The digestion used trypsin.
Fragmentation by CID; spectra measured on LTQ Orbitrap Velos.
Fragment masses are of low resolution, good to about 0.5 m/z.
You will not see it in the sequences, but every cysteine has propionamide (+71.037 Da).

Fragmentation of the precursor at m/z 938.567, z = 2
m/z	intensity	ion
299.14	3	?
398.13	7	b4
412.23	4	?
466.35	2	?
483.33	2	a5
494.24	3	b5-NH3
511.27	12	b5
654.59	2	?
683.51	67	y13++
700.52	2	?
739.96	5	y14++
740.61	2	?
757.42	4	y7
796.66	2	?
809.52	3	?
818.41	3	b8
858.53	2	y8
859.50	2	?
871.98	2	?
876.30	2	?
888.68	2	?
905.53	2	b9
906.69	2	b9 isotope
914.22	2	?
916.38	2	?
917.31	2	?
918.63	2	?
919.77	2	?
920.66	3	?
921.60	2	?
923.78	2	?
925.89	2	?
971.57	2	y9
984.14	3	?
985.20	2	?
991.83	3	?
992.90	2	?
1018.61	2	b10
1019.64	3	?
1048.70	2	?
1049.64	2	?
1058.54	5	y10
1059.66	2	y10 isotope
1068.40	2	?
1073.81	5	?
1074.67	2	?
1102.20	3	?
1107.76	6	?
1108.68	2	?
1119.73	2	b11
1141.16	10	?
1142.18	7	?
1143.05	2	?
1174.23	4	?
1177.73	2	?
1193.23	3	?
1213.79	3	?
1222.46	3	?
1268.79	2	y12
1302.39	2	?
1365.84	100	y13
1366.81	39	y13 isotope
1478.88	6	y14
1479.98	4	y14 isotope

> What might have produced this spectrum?
VNAIIPPLSLTGPTLTIR
Probability: 99%

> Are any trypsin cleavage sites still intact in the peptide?
Missed sites: 0.

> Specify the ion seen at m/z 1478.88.
That peak, m/z 1478.88, is y14: the last 14 residues (IPPLSLTGPTLTIR), charge 1+.

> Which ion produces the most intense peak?
For m/z 1365.84, the assignment is y13: the last 13 residues (PPLSLTGPTLTIR), charge 1+.